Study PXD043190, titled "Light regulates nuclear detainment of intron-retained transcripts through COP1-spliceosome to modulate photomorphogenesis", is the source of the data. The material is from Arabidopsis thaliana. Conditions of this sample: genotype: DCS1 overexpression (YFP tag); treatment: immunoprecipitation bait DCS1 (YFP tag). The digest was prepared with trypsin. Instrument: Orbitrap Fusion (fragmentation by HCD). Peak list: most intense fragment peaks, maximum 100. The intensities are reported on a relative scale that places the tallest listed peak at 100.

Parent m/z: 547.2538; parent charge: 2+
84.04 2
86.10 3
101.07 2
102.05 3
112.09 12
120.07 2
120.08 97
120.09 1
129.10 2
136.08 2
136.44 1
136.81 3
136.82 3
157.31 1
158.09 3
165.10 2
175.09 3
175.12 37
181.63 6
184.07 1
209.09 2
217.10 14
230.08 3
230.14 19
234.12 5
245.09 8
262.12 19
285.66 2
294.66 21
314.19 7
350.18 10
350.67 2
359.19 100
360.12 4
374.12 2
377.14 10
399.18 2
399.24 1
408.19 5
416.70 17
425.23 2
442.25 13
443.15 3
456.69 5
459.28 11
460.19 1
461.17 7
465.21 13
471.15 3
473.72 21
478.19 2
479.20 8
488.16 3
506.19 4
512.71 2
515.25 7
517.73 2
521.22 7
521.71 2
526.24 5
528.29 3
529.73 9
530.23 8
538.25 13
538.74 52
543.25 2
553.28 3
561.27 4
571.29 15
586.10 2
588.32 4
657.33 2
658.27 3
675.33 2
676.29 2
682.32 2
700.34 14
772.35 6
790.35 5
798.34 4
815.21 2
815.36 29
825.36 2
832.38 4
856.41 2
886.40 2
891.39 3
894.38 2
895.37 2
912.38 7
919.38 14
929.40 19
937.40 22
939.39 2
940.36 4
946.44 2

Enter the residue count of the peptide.
A total of 8 residues.

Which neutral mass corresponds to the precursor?
Evaluating 2 × (m/z − 1.00728) gives 1092.493 Da.

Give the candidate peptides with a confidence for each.
FNDEEQRR
Probability: 99%

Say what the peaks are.
175.12 y1 +R, 459.28 y3 +QR, 588.32 y4 +E, 294.66 y4++, 359.19 y5++ +E, 832.38 y6 +D, 416.70 y6++, 946.44 y7 +N, 473.72 y7++, 262.12 b2 +FN, 377.14 b3 +D, 506.19 b4 +E, 919.38 b7 +EQR, 158.09 y1-NH3, 314.19 y2-NH3, 442.25 y3-NH3, 571.29 y4-NH3, 285.66 y4-H2O++, 700.34 y5-NH3, 350.18 y5-H2O++, 350.67 y5-NH3++, 815.36 y6-NH3, 408.19 y6-NH3++, 929.40 y7-NH3, 465.21 y7-NH3++, 245.09 b2-NH3, 360.12 b3-NH3, 234.12 a2, 478.19 a4, 891.39 a7, 538.25 parent-H2O++, 538.74 parent-NH3++, 230.08 int ND, 374.12 int DEE, 488.16 int NDEE, 543.25 int EEQR, 84.04 immonium E-H2O, 101.07 immonium Q, 102.05 immonium E, 112.09 immonium R-NH3, 120.08 immonium F

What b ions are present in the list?
b2, b3, b4 and b7.